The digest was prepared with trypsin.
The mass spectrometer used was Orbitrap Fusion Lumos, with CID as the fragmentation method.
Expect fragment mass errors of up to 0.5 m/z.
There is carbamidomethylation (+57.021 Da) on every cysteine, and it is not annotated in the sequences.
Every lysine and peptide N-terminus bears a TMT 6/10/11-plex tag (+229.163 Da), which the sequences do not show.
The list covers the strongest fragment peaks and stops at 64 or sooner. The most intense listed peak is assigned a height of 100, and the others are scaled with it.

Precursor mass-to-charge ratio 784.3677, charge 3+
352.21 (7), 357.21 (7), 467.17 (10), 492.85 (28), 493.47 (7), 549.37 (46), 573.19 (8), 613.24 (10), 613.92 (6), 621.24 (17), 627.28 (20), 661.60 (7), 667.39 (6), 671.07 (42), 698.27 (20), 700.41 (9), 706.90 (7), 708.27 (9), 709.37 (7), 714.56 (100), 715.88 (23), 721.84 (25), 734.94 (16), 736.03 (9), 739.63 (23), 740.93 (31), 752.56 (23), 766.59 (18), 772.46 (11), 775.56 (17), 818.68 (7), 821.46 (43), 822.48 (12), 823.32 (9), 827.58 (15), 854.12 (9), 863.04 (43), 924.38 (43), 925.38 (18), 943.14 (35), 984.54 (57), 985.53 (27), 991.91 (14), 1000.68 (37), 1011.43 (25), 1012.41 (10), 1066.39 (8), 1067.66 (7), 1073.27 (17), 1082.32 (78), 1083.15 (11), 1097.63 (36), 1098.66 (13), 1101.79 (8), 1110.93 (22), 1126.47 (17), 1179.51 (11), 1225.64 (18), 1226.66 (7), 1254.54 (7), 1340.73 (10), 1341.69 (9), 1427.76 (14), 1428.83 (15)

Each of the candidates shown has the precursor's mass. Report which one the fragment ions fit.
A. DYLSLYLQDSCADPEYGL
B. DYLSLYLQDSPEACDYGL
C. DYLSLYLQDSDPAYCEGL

DYLSLYLQDSPEACDYGL, listed as B. b and y ions matched in the spectrum: 13 for A, 17 for B and 12 for C.

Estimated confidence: 0.99
Peak labels: 352.21 -> y3, 467.17 -> y4, 549.37 -> b7 2+, 621.24 -> b3, 627.28 -> y5, 671.07 -> b9 2+, 698.27 -> y6, 708.27 -> b4, 714.56 -> b10 2+, 818.68 -> b12-H2O 2+, 821.46 -> b5, 822.48 -> b5 13C, 827.58 -> b12 2+, 854.12 -> b13-H2O 2+, 863.04 -> b13 2+, 924.38 -> y8, 925.38 -> y8 13C, 943.14 -> b14 2+, 984.54 -> b6, 985.53 -> b6 13C, 1000.68 -> b15 2+, 1011.43 -> y9, 1012.41 -> y9 13C, 1082.32 -> b16 2+, 1097.63 -> b7, 1098.66 -> b7 13C, 1110.93 -> b17 2+, 1126.47 -> y10, 1225.64 -> b8, 1226.66 -> b8 13C, 1254.54 -> y11, 1340.73 -> b9, 1341.69 -> b9 13C, 1427.76 -> b10, 1428.83 -> b10 13C